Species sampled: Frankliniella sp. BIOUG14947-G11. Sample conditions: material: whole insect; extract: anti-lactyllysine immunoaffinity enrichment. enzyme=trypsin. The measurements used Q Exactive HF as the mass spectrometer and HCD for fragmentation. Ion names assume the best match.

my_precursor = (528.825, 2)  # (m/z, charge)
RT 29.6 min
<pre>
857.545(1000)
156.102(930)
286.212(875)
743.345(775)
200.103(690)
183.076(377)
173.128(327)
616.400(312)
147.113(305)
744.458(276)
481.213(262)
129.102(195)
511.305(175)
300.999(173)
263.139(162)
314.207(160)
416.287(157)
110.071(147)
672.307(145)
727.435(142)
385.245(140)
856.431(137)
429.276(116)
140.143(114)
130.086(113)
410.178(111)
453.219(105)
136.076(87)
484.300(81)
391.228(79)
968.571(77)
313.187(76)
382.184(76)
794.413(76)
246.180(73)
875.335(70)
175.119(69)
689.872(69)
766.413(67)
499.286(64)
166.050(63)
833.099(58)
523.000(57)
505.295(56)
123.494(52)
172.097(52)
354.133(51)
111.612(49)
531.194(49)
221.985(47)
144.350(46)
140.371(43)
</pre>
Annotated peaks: {"y1": 147.113, "y2": 246.180, "y4": 416.287, "y5": 616.400, "y6": 744.458, "y7": 857.545, "y7^2+": 429.276, "b2": 200.103, "b3": 313.187, "y1-18": 129.102, "y1-17": 130.086, "y6-17": 727.435, "y8-17": 968.571, "b2-17": 183.076, "int LQK(+72.02)G": 499.286}
Potential peptides:
1. AQLQK(+72.02)GLVK [90%]
Modified residues: lactylation on K5; Cleavages seen: 6 of 8; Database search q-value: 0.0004; Order taken from the database: A1-Q2, G6-L7